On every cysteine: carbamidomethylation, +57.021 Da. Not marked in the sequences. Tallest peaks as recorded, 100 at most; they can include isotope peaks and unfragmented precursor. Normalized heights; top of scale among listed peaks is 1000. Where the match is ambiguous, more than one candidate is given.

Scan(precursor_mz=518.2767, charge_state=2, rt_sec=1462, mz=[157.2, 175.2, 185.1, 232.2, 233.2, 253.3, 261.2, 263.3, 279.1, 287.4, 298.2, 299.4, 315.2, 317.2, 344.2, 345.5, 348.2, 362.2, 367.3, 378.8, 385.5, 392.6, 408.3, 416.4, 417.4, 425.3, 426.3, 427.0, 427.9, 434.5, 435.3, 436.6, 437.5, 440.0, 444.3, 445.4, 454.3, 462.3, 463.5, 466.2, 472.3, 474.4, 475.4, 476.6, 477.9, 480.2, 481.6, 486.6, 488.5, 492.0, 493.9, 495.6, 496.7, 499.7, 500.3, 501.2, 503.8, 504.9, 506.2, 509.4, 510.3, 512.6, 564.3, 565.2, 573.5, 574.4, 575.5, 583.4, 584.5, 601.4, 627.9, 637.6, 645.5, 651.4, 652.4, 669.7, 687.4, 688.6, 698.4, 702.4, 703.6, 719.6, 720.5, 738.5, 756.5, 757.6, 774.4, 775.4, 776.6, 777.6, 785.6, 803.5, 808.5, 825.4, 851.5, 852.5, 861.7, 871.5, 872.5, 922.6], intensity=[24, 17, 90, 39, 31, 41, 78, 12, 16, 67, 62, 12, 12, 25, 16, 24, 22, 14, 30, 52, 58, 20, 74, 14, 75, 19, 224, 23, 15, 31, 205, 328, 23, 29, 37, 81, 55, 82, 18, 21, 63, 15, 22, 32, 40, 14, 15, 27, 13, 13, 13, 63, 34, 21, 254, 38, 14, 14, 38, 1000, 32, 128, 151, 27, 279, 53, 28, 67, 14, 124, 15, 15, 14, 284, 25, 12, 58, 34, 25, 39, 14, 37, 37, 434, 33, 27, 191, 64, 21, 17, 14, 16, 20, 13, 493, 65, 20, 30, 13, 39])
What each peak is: 185.1: b2+ | 367.3: b4-H2O+ | 426.3: y7++ | 435.3: y3+ | 444.3: a5+ | 454.3: b5-H2O+ | 472.3: b5+ | 509.4: parent-H2O++ | 564.3: y4+ | 565.2: y4+ M+1 | 573.5: a6+ | 583.4: b6-H2O+ | 584.5: b6-H2O+ M+1 | 601.4: b6+ | 651.4: y5+ | 652.4: y5+ M+1 | 698.4: b7+ | 738.5: y6+ | 851.5: y7+ | 852.5: y7+ M+1 | 922.6: y8+
Top candidate: LALSSEPYR
How sure: confident, 99%
Alternative assignments: n/a
PTMs: none
Elemental formula: C46H74N12O15
Monoisotopic mass: 1034.5397 Da
Precursor mass error: -0.8 ppm
Bonds covered: 7 of 8
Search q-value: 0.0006
Measured neutral mass: 1034.539 Da

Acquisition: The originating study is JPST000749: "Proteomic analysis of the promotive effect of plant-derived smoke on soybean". The study uses proteomics to examine how plant-derived smoke promotes the growth of soybean. The sample: organism: Glycine max (soybean). Digest: trypsin. Source instrument: LTQ Orbitrap. MS2 resolution: low (0.5 m/z tolerance).